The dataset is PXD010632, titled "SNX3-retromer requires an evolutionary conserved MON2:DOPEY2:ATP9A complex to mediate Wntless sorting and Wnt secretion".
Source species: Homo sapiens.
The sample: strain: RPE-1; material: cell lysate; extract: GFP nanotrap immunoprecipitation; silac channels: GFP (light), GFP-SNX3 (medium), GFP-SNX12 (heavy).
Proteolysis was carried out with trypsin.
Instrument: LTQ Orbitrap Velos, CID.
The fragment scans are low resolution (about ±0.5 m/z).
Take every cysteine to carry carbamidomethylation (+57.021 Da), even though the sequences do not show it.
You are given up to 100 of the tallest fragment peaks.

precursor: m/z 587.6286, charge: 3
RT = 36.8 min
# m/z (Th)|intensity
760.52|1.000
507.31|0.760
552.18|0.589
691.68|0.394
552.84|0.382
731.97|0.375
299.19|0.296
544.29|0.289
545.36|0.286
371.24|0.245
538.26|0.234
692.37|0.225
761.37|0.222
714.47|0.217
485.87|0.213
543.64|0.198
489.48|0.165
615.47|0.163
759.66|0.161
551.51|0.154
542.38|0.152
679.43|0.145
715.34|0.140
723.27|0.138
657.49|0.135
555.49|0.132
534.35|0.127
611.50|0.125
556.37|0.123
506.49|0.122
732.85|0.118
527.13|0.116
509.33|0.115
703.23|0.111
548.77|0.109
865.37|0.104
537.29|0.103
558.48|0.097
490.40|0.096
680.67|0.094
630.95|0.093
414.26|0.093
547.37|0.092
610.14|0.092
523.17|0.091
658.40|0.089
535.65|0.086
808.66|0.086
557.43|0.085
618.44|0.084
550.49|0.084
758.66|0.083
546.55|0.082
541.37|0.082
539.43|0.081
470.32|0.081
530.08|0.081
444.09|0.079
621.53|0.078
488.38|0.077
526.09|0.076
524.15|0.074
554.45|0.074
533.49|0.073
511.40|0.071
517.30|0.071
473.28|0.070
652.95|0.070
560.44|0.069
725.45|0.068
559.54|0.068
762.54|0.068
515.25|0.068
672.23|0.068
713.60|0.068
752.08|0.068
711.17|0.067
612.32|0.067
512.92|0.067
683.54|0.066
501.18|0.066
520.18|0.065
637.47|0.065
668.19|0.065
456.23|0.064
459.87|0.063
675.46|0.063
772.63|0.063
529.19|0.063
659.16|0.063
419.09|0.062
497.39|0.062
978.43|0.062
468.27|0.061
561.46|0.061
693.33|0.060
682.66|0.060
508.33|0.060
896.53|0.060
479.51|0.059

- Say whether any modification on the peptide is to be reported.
  Yes: a heavy SILAC label on K11 and a heavy SILAC label on R14.

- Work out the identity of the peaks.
  y(2) 299.19
y(3) 414.26
y(4) 550.49
y(5) 679.43
y(7) 865.37
y(8) 978.43
y(9) 2+ 554.45
y(10) 2+ 618.44
y(11) 2+ 691.68
y(12) 2+ 760.52
y(12) 3+ 507.31
b(7) 896.53
b(12) 2+ 731.97

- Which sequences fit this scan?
  LQHFQELGEEK[+8.0142]DNR[+10.0083]
ID confidence: 99%
Also possible: none

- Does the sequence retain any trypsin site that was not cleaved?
  It has none.

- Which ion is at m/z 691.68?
  Identity of m/z 691.68: y(11) 2+ - the last 11 residues (FQELGEEKDNR), charge 2+.

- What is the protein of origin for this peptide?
  Golgin subfamily A member 4 (GOLGA4, Q13439), residues 1566 to 1579.